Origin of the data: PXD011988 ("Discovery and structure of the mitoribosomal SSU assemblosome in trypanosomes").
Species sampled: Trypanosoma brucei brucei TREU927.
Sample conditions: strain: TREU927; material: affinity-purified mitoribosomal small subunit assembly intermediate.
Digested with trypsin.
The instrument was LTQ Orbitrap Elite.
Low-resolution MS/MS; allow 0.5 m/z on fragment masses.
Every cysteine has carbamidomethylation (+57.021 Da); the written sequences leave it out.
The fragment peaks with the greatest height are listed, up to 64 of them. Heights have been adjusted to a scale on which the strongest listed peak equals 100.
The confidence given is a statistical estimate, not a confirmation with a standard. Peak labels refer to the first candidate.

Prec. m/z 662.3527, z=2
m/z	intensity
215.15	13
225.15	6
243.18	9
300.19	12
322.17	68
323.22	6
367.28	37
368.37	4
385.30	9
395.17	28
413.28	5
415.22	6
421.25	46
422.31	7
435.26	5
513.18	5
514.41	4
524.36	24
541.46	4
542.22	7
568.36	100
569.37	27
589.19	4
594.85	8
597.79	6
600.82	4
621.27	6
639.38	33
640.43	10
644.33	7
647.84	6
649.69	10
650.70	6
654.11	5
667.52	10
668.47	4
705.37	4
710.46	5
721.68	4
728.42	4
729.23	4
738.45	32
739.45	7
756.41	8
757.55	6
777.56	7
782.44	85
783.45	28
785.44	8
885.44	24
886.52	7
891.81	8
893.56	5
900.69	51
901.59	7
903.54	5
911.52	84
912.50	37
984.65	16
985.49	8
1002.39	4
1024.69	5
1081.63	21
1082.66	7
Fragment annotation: y2 +FR at 322.17; y3 +V at 421.25; y4 +F at 568.36; y5 +V at 667.52; y6 +D at 782.44; y7 +E at 911.52; y8 +L at 1024.69; y9 +G at 1081.63; y9(2+) at 541.46; b2 +EL at 243.18; b3 +G at 300.19; b4 +L at 413.28; b5 +E at 542.22; b7 +DV at 756.41; b8 +F at 903.54; y7-H2O at 893.56; b2-H2O at 225.15; b4-H2O at 395.17; b5-H2O at 524.36; b6-H2O at 639.38; b7-H2O at 738.45; b8-H2O at 885.44; b9-H2O at 984.65; a2 at 215.15; a4 at 385.30; a7 at 728.42; y3 iso1 at 422.31; y4 iso1 at 569.37; b6-H2O iso1 at 640.43; y5 iso1 at 668.47; b7-H2O iso1 at 739.45; y6 iso1 at 783.45; b8-H2O iso1 at 886.52; y7 iso1 at 912.50; b9-H2O iso1 at 985.49; y9 iso1 at 1082.66
Ranked matches:
1) ELGLEDVFVFR - firm
Molecular formula: C62H94N14O18
Share of listed intensity explained: 77%
Bond coverage: 8 of 10
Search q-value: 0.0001
Species: Trypanosoma brucei
Measured neutral mass: 1322.691 Da